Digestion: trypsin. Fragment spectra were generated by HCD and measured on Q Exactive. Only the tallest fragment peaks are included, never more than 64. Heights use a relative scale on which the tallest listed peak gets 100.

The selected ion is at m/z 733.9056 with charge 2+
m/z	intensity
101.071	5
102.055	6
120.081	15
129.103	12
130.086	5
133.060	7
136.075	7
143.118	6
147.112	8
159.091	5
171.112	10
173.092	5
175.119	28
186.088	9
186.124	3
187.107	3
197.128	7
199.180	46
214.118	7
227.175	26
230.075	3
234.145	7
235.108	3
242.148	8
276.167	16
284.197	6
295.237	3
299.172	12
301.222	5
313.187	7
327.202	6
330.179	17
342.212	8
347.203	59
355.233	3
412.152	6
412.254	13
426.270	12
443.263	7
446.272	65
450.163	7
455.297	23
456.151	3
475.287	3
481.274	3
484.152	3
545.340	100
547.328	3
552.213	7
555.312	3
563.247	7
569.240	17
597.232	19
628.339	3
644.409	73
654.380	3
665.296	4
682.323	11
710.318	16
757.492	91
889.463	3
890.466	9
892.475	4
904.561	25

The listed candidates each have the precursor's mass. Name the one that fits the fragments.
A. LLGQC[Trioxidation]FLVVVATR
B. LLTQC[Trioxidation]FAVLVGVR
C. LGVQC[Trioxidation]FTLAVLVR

LLGQC[Trioxidation]FLVVVATR, candidate A. Totals of matched b and y ions: 13 for A, 2 for B and 2 for C.

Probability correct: 0.90
Assigned peaks: 545.340 [y(5)]; 757.492 [y(7)]; 644.409 [y(6)]; 446.272 [y(4)]; 347.203 [y(3)]; 199.180 [a(2)]; 175.119 [y(1)]; 227.175 [b(2)]; 904.561 [y(8)]; 330.179 [y(3)-NH3]; 276.167 [y(2)]; 710.318 [b(6)]; 120.081 [immonium F]; 412.254 [b(4)]; 299.172 [int. LGQ]; 682.323 [a(6)]; 171.112 [int. LG]; 186.088 [int. GQ]; 450.163 [int. LGQC[Trioxidation]]; 563.247 [b(5)]; 284.197 [b(3)]; 412.152 [int. C[Trioxidation]FL]; 143.118 [int. LG-CO]; 173.092 [int. AT]; 101.071 [immonium Q]; 484.152 [int. GQC[Trioxidation]F]